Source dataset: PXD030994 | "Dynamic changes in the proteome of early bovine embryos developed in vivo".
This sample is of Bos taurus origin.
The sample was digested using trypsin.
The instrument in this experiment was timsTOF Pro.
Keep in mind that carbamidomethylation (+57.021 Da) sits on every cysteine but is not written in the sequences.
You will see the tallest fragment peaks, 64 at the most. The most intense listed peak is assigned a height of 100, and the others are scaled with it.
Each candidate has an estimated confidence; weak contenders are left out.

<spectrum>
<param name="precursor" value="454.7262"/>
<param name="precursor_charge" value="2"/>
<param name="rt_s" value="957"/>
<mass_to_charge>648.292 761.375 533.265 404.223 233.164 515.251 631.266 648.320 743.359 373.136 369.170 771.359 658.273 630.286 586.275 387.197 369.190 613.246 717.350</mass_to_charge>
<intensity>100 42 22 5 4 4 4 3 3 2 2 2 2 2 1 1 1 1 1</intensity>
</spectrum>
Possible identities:
#1 FIDASNKN: more likely than not, 75%
#2 something else: less likely, 25%
Precursor neutral mass: 907.438 Da
Assigned peaks:
a2+ 233.16
y5-H2O+ 515.25
y5+ 533.27
b6-H2O+ 630.29
b6-NH3+ 631.27
b6+ 648.29
y7-H2O+ 743.36
y7+ 761.38